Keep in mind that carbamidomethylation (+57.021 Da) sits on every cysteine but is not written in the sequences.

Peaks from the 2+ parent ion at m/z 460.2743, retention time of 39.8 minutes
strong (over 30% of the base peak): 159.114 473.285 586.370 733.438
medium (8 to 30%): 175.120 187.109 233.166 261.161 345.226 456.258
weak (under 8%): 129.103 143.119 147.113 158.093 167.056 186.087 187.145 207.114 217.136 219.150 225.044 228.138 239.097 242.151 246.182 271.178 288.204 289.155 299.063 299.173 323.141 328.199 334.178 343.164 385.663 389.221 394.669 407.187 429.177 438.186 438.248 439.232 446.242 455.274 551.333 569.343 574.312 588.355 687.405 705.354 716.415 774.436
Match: SVFLQGLR 99%
PTMs: none
Explained intensity: 87%
From protein: Phakinin (BFSP2, Q13515)
Organism: Homo sapiens
Matched peaks: 175.120 is y1 +R; 288.204 is y2 +L; 345.226 is y3 +G; 473.285 is y4 +Q; 586.370 is y5 +L; 733.438 is y6 +F; 187.109 is b2 +SV; 334.178 is b3 +F; 158.093 is y1-NH3; 271.178 is y2-NH3; 328.199 is y3-NH3; 455.274 is y4-H2O; 456.258 is y4-NH3; 569.343 is y5-NH3; 716.415 is y6-NH3; 159.114 is a2; 186.087 is internal QG; 233.166 is internal FL-CO; 242.151 is internal LQ; 261.161 is internal FL; 299.173 is internal LQG; 389.221 is internal FLQ; 446.242 is internal FLQG

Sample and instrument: The sample was prepared from Homo sapiens. Sample conditions: material: lens fiber cells; extract: urea-insoluble fraction; lens region: outer nucleus. Protein cleavage by trypsin. Spectra were acquired by HCD fragmentation; the instrument was Q Exactive.